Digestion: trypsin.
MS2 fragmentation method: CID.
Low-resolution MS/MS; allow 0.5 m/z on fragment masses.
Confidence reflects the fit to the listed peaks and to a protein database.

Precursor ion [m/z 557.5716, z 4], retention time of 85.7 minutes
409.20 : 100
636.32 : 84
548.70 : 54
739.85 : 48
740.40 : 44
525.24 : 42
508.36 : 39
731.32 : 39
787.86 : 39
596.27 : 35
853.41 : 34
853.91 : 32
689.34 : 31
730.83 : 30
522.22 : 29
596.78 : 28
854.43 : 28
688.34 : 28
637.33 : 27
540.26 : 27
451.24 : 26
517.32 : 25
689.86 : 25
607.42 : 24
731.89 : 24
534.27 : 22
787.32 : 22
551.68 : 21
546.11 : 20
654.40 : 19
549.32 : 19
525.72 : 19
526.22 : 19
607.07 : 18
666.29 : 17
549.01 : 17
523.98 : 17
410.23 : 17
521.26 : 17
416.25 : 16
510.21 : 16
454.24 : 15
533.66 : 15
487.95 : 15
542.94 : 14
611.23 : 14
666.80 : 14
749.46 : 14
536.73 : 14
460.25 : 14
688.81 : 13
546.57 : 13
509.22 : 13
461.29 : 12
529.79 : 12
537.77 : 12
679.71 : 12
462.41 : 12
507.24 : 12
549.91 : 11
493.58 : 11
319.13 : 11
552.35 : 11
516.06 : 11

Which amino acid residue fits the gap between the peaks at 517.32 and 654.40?
Here the gap is 137.08, a match for histidine (H) with its residue mass of 137.06.

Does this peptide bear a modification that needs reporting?
Modified: yes (a TMTpro tag on the N-terminus).

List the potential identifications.
[TMTpro]-VLHPTPELWTLNLPHR (prob. 99%)

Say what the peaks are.
409.20 -> y3, 522.22 -> y4, 636.32 -> y5, 749.46 -> y6, 688.34 -> y11++, 787.86 -> y13++, 517.32 -> b2, 654.40 -> b3, 596.27 -> b8++, 689.34 -> b9++, 739.85 -> b10++, 853.41 -> b12++, 410.23 -> y3 iso1, 637.33 -> y5 iso1

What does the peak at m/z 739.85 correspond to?
The m/z 739.85 peak is b10++, meaning the first 10 residues (VLHPTPELWT), charge 2+.

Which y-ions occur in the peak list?
y3, y4, y5, y6, y11 and y13.